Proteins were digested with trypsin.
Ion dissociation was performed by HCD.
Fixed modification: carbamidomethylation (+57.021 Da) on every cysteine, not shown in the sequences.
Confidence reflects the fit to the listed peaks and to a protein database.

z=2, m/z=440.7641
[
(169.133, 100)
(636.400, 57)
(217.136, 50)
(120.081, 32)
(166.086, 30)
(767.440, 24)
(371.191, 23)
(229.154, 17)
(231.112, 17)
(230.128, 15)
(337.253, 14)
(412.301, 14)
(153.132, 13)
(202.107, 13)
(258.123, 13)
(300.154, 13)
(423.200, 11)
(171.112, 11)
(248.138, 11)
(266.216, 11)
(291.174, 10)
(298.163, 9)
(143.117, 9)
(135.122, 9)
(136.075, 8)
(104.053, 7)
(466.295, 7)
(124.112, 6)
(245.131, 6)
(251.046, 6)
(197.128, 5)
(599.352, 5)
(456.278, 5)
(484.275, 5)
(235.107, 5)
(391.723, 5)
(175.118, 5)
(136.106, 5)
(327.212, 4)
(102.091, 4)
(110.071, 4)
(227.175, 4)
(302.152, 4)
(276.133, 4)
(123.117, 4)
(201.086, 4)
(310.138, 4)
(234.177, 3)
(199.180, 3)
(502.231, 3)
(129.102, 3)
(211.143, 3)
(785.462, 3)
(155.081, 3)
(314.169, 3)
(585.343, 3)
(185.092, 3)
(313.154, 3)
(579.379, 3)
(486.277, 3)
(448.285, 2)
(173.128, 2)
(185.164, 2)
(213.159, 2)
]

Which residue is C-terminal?
Lysine [K].

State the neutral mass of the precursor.
879.514 Da, from (m/z − 1.00728) × 2.

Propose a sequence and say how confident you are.
LMGLEALK[Label:13C(6)]
Confidence: good
Also possible: nothing close

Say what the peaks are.
153.132 y1, 266.216 y2, 337.253 y3, 466.295 y4, 579.379 y5, 636.400 y6, 767.440 y7, 245.131 b2, 302.152 b3, 135.122 y1-H2O, 136.106 y1-NH3, 448.285 y4-H2O, 217.136 a2, 300.154 internal-GLE, 314.169 internal-LEA, 371.191 internal-GLEA, 104.053 imm(M)

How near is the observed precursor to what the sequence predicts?
theoretical_mz=440.7670; error=-6.6 ppm.

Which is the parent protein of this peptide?
T-complex protein 1 subunit epsilon (Cct5, P80316), residues 28 to 35.

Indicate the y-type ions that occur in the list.
y1, y2, y3, y4, y5, y6 and y7.